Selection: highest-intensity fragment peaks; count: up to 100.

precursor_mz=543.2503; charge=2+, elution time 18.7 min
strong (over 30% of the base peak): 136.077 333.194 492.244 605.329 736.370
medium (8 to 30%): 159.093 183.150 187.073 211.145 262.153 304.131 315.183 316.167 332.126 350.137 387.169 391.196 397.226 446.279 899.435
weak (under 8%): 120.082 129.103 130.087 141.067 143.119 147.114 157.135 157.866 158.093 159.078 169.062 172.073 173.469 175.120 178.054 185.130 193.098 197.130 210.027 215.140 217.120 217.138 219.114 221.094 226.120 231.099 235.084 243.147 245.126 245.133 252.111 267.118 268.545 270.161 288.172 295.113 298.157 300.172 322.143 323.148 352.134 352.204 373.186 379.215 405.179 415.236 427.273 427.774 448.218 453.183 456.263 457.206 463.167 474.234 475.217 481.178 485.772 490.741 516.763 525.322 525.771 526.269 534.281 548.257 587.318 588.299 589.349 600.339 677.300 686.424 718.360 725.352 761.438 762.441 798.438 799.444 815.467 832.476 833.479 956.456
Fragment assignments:
y1	175.12
y2	262.15
y3	391.20
y4	492.24
y5	605.33
y6	736.37
y7	899.44
y8	956.46
b2	187.07
b3	350.14
b4	481.18
y1-NH3	158.09
y2-NH3	245.13
y3-H2O	373.19
y4-H2O	474.23
y4-NH3	475.22
y5-H2O	587.32
y5-NH3	588.30
y6-H2O	718.36
b2-H2O	169.06
b3-H2O	332.13
b4-H2O	463.17
b6-H2O	677.30
a2	159.08
a3	322.14
a4	453.18
internal-GY-CO	193.10
internal-IT-H2O	197.13
internal-IT	215.14
internal-MI-CO	217.14
internal-GY	221.09
internal-TE	231.10
internal-MI	245.13
internal-YM-CO	267.12
internal-YM	295.11
internal-GYM	352.13
imm(Y)	136.08
Putative IDs:
1. EGYMITESR, probability 0.99
Modifications: none | Bond coverage: 8 of 8

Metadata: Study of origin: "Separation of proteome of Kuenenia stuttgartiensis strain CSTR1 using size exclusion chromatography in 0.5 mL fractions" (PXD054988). Material from Candidatus Kuenenia stuttgartensis was analysed. Protease: trypsin. Fragment spectra were generated by HCD and measured on Orbitrap Fusion.